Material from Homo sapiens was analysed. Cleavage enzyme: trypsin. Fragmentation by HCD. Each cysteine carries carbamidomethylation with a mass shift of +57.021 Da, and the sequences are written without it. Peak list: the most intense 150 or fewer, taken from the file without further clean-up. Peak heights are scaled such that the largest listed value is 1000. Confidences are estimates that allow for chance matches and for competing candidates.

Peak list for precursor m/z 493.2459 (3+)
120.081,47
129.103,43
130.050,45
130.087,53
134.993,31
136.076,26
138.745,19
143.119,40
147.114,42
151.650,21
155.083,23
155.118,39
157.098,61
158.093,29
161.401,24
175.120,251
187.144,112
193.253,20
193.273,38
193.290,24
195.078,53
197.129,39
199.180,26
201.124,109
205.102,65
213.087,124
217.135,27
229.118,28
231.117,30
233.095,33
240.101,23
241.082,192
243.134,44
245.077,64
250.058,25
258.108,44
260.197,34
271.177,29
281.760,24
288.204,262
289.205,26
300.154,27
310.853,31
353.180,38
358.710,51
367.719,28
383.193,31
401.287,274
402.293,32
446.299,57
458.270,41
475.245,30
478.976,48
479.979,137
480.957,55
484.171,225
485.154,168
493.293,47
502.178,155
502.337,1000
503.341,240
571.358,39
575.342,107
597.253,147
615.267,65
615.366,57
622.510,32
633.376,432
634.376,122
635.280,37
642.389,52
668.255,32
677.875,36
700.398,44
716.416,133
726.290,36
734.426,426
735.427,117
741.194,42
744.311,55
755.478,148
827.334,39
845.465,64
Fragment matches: y1 +R 175.120, y2 +L 288.204, y3 +I 401.287, y4 +T 502.337, y5 +M 633.376, y6 +T 734.426, y6^2 367.719, b2 +QE 258.108, b4 +ED 502.178, b5 +L 615.267, b6 +E 744.311, y1-17 158.093, y2-17 271.177, y5-18 615.366, y6-18 716.416, y6-18^2 358.710, y7-18 845.465, b2-18 240.101, b2-17 241.082, b4-18 484.171, b4-17 485.154, b5-18 597.253, b6-18 726.290, b7-18 827.334, DL-28 internal 201.124, TM-28 internal 205.102, DL internal 229.118, TM internal 233.095, LE internal 243.134, ED internal 245.077, y2 13C 289.205, y3 13C 402.293, y4 13C 503.341, y5 13C 634.376, y6 13C 735.427
Top candidate: QEEDLETMTILR
Reliability: 0.99
Chemical formula: C61H104N16O24S
Calculated monoisotopic mass: 1476.7130 Da
Bonds covered: 9 of 11
Protein: Optineurin (OPTN, Q96CV9)
Taxon: Homo sapiens
Order taken from the database: Q1-E2, E3-D4